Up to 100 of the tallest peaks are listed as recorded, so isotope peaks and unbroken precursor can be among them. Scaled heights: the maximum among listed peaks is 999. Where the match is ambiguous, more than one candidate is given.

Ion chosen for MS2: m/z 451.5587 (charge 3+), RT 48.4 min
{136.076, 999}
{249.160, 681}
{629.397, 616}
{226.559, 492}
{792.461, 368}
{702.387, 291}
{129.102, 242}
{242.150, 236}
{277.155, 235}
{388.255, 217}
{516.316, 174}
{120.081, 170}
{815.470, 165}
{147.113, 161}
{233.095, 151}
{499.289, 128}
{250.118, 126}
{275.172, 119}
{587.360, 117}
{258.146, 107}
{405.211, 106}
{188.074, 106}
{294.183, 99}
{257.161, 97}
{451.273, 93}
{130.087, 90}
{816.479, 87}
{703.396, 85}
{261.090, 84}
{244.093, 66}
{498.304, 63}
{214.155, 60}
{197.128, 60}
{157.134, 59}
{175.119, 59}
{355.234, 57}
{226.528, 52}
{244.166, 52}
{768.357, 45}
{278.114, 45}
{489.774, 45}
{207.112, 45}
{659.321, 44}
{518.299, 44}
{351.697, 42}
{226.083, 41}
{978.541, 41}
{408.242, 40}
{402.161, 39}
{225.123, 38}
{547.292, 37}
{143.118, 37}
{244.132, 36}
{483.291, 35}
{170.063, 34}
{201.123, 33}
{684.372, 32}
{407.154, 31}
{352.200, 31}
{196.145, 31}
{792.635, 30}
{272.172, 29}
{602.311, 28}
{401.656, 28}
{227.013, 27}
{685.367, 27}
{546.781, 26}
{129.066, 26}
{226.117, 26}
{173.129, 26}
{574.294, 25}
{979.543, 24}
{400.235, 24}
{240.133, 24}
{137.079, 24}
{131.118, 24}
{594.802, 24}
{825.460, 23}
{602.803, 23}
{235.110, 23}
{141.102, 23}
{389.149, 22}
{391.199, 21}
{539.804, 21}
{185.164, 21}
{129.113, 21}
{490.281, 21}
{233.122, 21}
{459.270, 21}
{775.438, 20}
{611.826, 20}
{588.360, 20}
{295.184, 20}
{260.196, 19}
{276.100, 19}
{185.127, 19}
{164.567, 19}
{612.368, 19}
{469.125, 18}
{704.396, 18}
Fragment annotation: 129.102 -> y1-18; 129.113 -> immonium R; 130.087 -> y1-17; 136.076 -> immonium Y; 137.079 -> immonium Y isotope; 147.113 -> y1; 233.095 -> a2; 244.132 -> y3-17; 261.090 -> b2; 294.183 -> y6^2+; 351.697 -> y7^2+; 352.200 -> y7^2+ isotope; 391.199 -> internal-NYL; 400.235 -> y4-17; 407.154 -> internal-ENY; 408.242 -> y8^2+; 489.774 -> y9^2+; 516.316 -> y5; 587.360 -> y6; 588.360 -> y6 isotope; 602.311 -> y11-18^2+; 602.803 -> y11-17^2+; 684.372 -> y7-18; 702.387 -> y7; 703.396 -> y7 isotope; 704.396 -> y7 2nd isotope; 815.470 -> y8; 816.479 -> y8 isotope; 978.541 -> y9; 979.543 -> y9 isotope
Hits:
  MENYLDAVRGGK, very high
Modifications: none | Formula: C57H93N17O19S | Monoisotopic mass: 1351.6554 Da | Error: -0.9 ppm | Share of listed intensity explained: 36% | Protein: Chemotaxis protein CheA (CBS1_00375, A0ABX5QPM3) | Order taken from the database: M1-E2, V8-G11

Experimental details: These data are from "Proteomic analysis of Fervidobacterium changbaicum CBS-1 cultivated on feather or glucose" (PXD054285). Species: Fervidobacterium changbaicum. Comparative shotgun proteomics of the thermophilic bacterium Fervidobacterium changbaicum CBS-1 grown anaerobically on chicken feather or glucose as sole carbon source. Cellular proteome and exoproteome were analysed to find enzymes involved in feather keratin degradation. Bead-beating protein extraction, short SDS-PAGE migration, single band excision, cysteine alkylation, trypsin digestion; Exploris 480 data-dependent acquisition, label-free spectral counting. Experimental condition: strain: CBS-1; genome: CP026721. The proteins underwent trypsin digestion. Data acquired on Orbitrap Exploris 480.